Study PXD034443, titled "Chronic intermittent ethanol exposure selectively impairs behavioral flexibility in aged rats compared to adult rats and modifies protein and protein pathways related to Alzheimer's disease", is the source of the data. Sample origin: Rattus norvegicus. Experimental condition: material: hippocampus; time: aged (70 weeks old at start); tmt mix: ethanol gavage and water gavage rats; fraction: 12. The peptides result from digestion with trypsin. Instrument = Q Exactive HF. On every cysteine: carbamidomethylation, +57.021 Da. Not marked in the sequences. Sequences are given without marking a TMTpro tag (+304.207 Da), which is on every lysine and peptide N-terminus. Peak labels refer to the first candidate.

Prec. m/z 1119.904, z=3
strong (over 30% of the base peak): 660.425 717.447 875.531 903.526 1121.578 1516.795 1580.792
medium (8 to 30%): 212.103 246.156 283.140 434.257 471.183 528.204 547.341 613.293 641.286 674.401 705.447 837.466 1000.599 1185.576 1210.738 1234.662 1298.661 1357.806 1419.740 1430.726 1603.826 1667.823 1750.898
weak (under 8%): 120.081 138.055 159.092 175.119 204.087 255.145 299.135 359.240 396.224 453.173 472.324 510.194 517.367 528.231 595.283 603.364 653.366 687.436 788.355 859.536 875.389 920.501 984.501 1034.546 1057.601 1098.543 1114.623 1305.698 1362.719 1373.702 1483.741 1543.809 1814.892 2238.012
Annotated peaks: 175.119 is y_1+ | 246.156 is y_2+ | 359.240 is y_3+ | 472.324 is y_4+ | 603.364 is y_5+ | 674.401 is y_6+ | 837.466 is y_7+ | 984.501 is y_8+ | 1098.543 is y_9+ | 1185.576 is y_10+ | 1298.661 is y_11+ | 1483.741 is y_14+ | 1580.792 is y_15+ | 1667.823 is y_16+ | 1814.892 is y_17+ | 434.257 is b_1+ | 547.341 is b_2+ | 660.425 is b_3+ | 717.447 is b_4+ | 903.526 is b_5+ | 1057.601 is b_7+ | 1114.623 is b_8+ | 1373.702 is b_11+ | 1430.726 is b_12+ | 1543.809 is b_13+ | 920.501 is y_8-CH4SO+ | 1034.546 is y_9-CH4SO+ | 1121.578 is y_10-CH4SO+ | 1234.662 is y_11-CH4SO+ | 1305.698 is y_12-CH4SO+ | 1362.719 is y_13-CH4SO+ | 1419.740 is y_14-CH4SO+ | 1516.795 is y_15-CH4SO+ | 1603.826 is y_16-CH4SO+ | 1750.898 is y_17-CH4SO+ | 875.531 is a_5+ | 212.103 is PGG internal | 283.140 is PGGA internal | 299.135 is PGGS internal | 396.224 is PGGAI internal | 471.183 is PGGSGD internal | 120.081 is imm F | 159.092 is imm W
Match: EIIGWPGGSGDGIFSPGGAISNM(ox)YAMLIAR [high, 99%]
Calculated mass: 3356.6858 Da; Matched intensity: 81%; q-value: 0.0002; Protein match: Glutamate decarboxylase 2 (Gad2, Q05683); Location: 226-255; Measured neutral mass: 3356.690 Da; Residues the ladder does not order: P6-G7, S9-D11, G17-A19